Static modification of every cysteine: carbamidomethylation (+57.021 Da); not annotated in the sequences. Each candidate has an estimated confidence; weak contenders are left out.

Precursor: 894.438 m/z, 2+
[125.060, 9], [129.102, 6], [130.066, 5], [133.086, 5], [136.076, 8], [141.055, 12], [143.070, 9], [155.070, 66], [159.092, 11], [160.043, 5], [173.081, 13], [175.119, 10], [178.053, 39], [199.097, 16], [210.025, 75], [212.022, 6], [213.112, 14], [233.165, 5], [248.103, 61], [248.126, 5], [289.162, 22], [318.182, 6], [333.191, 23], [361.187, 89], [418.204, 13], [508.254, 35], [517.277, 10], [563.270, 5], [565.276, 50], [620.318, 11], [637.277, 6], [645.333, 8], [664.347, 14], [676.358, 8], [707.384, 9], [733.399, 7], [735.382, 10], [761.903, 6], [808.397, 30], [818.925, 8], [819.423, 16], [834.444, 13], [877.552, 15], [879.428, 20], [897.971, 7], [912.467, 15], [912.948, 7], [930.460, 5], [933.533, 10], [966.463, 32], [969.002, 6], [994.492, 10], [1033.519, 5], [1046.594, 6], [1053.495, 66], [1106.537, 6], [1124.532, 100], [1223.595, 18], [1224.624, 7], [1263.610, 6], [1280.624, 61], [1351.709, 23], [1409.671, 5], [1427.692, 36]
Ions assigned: 175.119: y1 +R, 289.162: y3 +GG, 418.204: y4 +E, 517.277: y5 +V, 645.333: y6 +Q, 808.397: y7 +Y, 879.428: y8 +A, 966.463: y9 +S, 1053.495: y10 +S, 1124.532: y11 +A, 1223.595: y12 +V, 1280.624: y13 +G, 1427.692: y14 +F, 248.103: b2 +[Carbamyl]-GF, 361.187: b3 +I, 508.254: b4 +F, 565.276: b5 +G, 664.347: b6 +V, 735.382: b7 +A, 1409.671: y14-H2O, 333.191: a3, 707.384: a7, 318.182: int IFG, 136.076: Imm-Y
Proposed peptide: [Carbamyl]-GFIFGVASSAYQVEGGR 90%
Modified residues: carbamylation on the N-terminus | Formula: C80H118N22O25 | Intensity explained: 59% | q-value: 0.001 | From protein: Myrosinase 1 (TGG1, P37702) | Position in protein: 46-62 | Precursor neutral mass: 1786.861 Da

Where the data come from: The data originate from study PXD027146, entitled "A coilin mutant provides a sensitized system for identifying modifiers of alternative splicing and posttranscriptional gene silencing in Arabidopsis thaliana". This one is from Arabidopsis thaliana. Sample details: strain: Col-0; material: seedlings; time: 2 weeks old. Digestion protease: trypsin. For these measurements the instrument was Q Exactive and fragmentation was done by HCD.